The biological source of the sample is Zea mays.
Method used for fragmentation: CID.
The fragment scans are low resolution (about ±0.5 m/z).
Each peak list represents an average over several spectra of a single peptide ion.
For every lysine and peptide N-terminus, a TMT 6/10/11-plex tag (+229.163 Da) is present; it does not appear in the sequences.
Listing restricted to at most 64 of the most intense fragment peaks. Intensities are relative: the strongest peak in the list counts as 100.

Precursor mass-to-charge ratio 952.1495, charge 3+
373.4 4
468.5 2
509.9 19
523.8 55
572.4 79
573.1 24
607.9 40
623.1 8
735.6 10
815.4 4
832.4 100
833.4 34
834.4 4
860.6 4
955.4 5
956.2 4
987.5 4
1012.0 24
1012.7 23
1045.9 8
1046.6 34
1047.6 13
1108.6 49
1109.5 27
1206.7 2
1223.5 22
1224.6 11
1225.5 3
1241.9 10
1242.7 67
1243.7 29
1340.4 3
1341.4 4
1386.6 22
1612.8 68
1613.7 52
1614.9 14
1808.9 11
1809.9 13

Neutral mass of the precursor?
Take the m/z, subtract 1.00728, multiply what remains by 3, and you get 2853.427 Da.

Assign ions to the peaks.
y4 at 572.4, y6 at 832.4, y8 at 1108.6, y9 at 1223.5, y10 at 1386.6, y12 at 1612.8, y14 at 1808.9, b4 at 860.6, b6 at 1046.6, b6^2+ at 523.8, b8 at 1242.7, b13^2+ at 955.4, b14^2+ at 1012.0, y6-NH3 at 815.4, y6 isotope at 833.4, b6 isotope at 1047.6, y8 isotope at 1109.5, y9 isotope at 1224.6, b8 isotope at 1243.7, y12 isotope at 1613.7, y14 isotope at 1809.9

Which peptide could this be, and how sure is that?
GKESGEPVPEYDYLPYFYSR
Conf.: near certain, 99%
Not ruled out: none

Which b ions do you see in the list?
b4, b6, b8, b13 and b14.